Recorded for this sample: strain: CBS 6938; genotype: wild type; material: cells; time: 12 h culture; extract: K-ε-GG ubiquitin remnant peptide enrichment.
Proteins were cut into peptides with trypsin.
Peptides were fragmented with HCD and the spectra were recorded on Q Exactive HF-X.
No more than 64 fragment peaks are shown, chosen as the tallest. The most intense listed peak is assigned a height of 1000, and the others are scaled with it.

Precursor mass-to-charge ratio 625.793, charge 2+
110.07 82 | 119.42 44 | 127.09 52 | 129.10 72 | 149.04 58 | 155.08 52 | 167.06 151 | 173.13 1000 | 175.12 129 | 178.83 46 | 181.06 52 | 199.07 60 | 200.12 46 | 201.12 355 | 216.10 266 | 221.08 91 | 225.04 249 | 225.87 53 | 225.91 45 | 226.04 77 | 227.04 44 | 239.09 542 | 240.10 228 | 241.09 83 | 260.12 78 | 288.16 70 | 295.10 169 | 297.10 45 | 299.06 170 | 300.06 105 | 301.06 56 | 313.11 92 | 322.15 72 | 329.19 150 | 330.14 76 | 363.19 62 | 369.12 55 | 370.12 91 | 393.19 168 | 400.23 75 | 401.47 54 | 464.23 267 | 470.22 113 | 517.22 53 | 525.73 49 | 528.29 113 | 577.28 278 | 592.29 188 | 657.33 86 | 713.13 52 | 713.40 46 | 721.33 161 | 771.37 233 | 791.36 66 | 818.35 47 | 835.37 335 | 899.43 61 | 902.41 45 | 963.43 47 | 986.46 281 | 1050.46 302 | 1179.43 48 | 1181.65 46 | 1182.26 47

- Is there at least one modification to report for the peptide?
  Modified: yes (oxidation on M10).

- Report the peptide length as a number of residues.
  11 residues.

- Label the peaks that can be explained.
  173.13 [a2]; 175.12 [y1]; 201.12 [b2]; 288.16 [b3]; 322.15 [y2]; 329.19 [y3-CH4SO]; 330.14 [int(SQN)]; 393.19 [y3]; 400.23 [y4-CH4SO]; 464.23 [y4]; 517.22 [y9-NH3++]; 525.73 [y9++]; 528.29 [y5-CH4SO]; 592.29 [y5]; 657.33 [y6-CH4SO]; 721.33 [y6]; 771.37 [y7-CH4SO]; 818.35 [y7-NH3]; 835.37 [y7]; 963.43 [y8]; 986.46 [y9-CH4SO]; 1050.46 [y9]

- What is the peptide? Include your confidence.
  SISQNEQAAM[Oxidation]R
Confidence in the match: firm, 99%

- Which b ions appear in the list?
  b2 and b3.

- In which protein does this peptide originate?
  Cytochrome b-c1 complex subunit 8 (A0A0F7SN78), residues 36 to 46.

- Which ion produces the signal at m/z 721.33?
  The identity of the m/z 721.33 peak is y6: the last 6 residues (EQAAMR), charge 1+.

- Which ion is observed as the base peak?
  m/z 173.13 represents a2, namely the first 2 residues (SI), charge 1+, minus CO.